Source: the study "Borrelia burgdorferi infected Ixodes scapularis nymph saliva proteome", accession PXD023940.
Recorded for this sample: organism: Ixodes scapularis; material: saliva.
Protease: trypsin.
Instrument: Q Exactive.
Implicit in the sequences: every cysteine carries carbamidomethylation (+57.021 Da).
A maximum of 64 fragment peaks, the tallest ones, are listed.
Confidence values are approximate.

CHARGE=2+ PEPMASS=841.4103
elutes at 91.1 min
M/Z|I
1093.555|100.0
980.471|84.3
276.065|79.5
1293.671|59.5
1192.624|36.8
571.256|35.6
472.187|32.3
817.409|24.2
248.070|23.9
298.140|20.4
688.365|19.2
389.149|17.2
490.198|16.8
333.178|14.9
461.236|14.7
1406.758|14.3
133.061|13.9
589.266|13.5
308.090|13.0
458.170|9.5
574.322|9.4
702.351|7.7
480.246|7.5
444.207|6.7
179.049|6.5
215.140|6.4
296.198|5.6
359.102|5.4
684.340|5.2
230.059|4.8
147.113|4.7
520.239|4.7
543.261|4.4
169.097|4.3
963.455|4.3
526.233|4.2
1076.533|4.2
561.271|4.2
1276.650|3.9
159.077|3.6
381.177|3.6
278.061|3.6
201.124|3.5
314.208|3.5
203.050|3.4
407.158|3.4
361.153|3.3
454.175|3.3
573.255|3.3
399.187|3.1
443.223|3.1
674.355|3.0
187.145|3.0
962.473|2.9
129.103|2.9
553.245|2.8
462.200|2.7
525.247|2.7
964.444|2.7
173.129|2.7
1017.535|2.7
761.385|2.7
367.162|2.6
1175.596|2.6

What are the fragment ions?
y(1) +K = 147.11 | y(3) +GE = 333.18 | y(4) +Q = 461.24 | y(5) +L = 574.32 | y(6) +N = 688.37 | y(7) +E = 817.41 | y(8) +Y = 980.47 | y(9) +I = 1093.56 | y(10) +V = 1192.62 | y(11) +T = 1293.67 | y(12) +I = 1406.76 | b(2) +N[+0.9840]C = 276.07 | b(3) +I = 389.15 | b(4) +T = 490.20 | b(5) +V = 589.27 | b(6) +I = 702.35 | y(1)-H2O = 129.10 | y(4)-H2O = 443.22 | y(4)-NH3 = 444.21 | y(9)-NH3 = 1076.53 | y(10)-NH3 = 1175.60 | y(11)-NH3 = 1276.65 | b(4)-H2O = 472.19 | b(5)-H2O = 571.26 | b(6)-H2O = 684.34 | a(2) = 248.07 | a(3) = 361.15 | a(4) = 462.20 | a(5) = 561.27 | a(6) = 674.36 | int TV-CO = 173.13 | int IT-CO = 187.15 | int TV = 201.12 | int IT = 215.14 | int ITV-H2O = 296.20 | int ITV = 314.21 | int YEN = 407.16 | int IYEN = 520.24

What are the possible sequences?
N[+0.9840]CITVIYENLQGEK
Match confidence: high

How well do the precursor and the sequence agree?
Referenced to the computed m/z of 841.4087, the error is +1.9 ppm.

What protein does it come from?
Secreted cystatin, putative (8053082, B7PKZ0, Ixodes scapularis), residues 110 to 123.